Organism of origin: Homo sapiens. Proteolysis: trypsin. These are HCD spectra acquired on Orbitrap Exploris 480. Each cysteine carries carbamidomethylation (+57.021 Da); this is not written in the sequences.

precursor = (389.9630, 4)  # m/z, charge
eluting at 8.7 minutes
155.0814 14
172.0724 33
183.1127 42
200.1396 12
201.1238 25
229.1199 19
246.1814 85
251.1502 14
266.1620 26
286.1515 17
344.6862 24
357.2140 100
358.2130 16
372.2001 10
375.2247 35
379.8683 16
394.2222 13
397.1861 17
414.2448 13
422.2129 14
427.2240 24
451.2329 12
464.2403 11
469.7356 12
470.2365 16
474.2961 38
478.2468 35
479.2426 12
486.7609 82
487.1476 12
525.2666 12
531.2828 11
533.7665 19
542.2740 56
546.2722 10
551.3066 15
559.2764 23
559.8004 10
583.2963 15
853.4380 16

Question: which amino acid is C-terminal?
Residue: lysine (K).

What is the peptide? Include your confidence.
GNIHHKPGGGQVEVK
ID confidence: very high, 99%

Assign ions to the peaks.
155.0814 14 [internal-PG]
172.0724 33 [b2]
183.1127 42 [?]
200.1396 12 [?]
201.1238 25 [internal-VE-CO]
229.1199 19 [internal-VE]
246.1814 85 [y2]
251.1502 14 [internal-IH]
266.1620 26 [internal-HK]
286.1515 17 [?]
344.6862 24 [?]
357.2140 100 [y3-H2O]
358.2130 16 [?]
372.2001 10 [?]
375.2247 35 [y3]
379.8683 16 [?]
394.2222 13 [a4]
397.1861 17 [internal-PGGGQ]
414.2448 13 [?]
422.2129 14 [b4]
427.2240 24 [y9-NH3++]
451.2329 12 [?]
464.2403 11 [?]
469.7356 12 [b10-NH3++]
470.2365 16 [?]
474.2961 38 [y4]
478.2468 35 [b10++]
479.2426 12 [?]
486.7609 82 [?]
487.1476 12 [?]
525.2666 12 [?]
531.2828 11 [a5]
533.7665 19 [b11-NH3++]
542.2740 56 [b11++]
546.2722 10 [?]
551.3066 15 [?]
559.2764 23 [b5]
559.8004 10 [y11-NH3++]
583.2963 15 [b12-NH3++]
853.4380 16 [y9-NH3]

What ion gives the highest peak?
The identity of the m/z 357.2140 peak is y3-H2O: the last 3 residues (EVK), charge 1+ after loss of water.

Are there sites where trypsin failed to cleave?
Missed cleavages: none.

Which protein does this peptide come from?
Microtubule-associated protein tau (MAPT, P10636), residues 643 to 657.

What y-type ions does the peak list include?
y2, y3 and y4.